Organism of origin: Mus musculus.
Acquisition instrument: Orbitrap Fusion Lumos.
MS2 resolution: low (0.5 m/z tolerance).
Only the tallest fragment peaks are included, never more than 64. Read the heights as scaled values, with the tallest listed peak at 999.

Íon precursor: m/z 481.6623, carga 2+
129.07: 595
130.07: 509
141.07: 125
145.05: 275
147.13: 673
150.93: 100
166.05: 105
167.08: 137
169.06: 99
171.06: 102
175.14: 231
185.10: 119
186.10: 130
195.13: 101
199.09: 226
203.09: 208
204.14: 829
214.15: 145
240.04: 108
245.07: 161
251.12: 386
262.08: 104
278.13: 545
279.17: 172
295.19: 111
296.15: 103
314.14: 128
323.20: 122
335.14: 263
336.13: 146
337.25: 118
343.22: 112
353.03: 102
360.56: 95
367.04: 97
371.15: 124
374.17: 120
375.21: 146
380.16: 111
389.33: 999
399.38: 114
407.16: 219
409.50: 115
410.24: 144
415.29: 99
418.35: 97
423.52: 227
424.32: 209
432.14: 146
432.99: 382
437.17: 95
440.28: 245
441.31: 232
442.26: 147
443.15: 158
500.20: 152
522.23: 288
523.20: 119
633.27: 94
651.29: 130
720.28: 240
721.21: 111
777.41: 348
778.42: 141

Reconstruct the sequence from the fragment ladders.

The precursor at m/z 481.6623, charge 2+, has a neutral mass of 961.310 Da.

Starting from water plus a proton (19.018), the y series reads from the C-terminus:
y1 147.13: +128.11 = K/Q
y2 278.13: +131.00 = M
y3 407.16: +129.03 = E
y4 522.23: +115.07 = D
y5 651.29: +129.06 = E
From the last y ion up to MH+: 311.03 = a gap, not read here

From these steps alone: <gap 311.03>EDEM(K/Q).

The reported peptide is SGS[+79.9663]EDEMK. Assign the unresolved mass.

311.03 Da is SGS[+79.9663], whose residues add up to 311.052.
Total: 961.310 Da calculated, 961.310 Da from the precursor.

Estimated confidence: 0.95
Peaks accounted for:
y7-H3PO4++: 389.33
y1: 147.13
y1-H2O: 129.07
y2: 278.13
prec-H3PO4++: 432.99
y7-H3PO4: 777.41
y4: 522.23
b2: 145.05
y6-H3PO4: 720.28
y3: 407.16
b3-H3PO4: 214.15
y7-H3PO4 13C: 778.42
y5: 651.29
y4 13C: 523.20
b4-H3PO4: 343.22
y6-H3PO4 13C: 721.21
y5-H2O: 633.27